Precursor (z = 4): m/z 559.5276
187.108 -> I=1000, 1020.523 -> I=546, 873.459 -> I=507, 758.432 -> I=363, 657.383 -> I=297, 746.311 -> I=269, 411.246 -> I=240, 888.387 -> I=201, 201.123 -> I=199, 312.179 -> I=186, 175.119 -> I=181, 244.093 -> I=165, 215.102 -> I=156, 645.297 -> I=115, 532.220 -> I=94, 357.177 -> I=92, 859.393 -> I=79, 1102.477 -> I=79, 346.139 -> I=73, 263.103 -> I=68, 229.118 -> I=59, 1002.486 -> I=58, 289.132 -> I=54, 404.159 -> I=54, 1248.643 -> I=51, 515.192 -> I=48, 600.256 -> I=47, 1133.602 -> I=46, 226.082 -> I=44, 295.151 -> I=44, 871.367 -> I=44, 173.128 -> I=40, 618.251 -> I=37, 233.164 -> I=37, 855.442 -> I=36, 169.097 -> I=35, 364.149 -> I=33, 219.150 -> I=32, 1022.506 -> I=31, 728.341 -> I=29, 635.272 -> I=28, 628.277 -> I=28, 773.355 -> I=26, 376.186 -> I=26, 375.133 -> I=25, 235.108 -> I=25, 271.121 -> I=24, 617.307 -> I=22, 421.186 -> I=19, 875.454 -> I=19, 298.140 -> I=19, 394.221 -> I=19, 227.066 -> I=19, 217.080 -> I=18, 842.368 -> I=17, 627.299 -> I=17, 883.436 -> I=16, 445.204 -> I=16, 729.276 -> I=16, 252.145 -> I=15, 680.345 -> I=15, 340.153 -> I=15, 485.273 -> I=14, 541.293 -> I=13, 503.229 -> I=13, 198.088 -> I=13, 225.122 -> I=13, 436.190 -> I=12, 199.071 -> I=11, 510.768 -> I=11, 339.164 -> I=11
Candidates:
  DVC[Carbamidomethyl]KDQIQDIFDTVFVHR | near certain
Chemical formula: C98H151N27O31S
Calculated monoisotopic mass: 2234.0790 Da
Intensity explained: 85%
Protein's organism: Sordaria macrospora
Measured neutral mass: 2234.081 Da
Order not shown by the fragments: D1-V2, V14-F15
Assignments: 173.13 int. TV-CO, 175.12 y1, 187.11 a2, 199.07 int. DT-H2O, 201.12 int. TV, 215.10 b2, 217.08 int. DT, 229.12 int. DI, 235.11 int. FD-CO, 244.09 int. DQ, 263.10 int. FD, 289.13 int. C[Carbamidomethyl]K, 295.15 y2-NH3, 312.18 y2, 346.14 int. FDT-H2O, 357.18 int. DQI, 364.15 int. FDT, 375.13 b3, 376.19 int. DIF, 394.22 y3-NH3, 404.16 int. C[Carbamidomethyl]KD, 411.25 y3, 485.27 int. KDQI, 503.23 b4, 510.77 y8++, 532.22 int. C[Carbamidomethyl]KDQ, 541.29 y4-NH3, 600.26 b5-H2O, 618.25 b5, 657.38 y5, 680.35 y11-NH3++, 729.28 b6-NH3, 746.31 b6, 758.43 y6, 842.37 b7-NH3, 855.44 y7-H2O, 859.39 b7, 873.46 y7, 1002.49 y16-NH3++, 1020.52 y8, 1102.48 b9, 1133.60 y9, 1248.64 y10

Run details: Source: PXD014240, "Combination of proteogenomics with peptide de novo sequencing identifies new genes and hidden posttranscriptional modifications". In terms of species, the sample is from Sordaria macrospora. Recorded for this sample: strain: R19027 (wild type); genotype: wild type; genome: PRJNA391581; material: mycelium; time: 7 days; medium: BMM liquid medium; method: trypsin digestion, pH 8. Digestion was done with trypsin.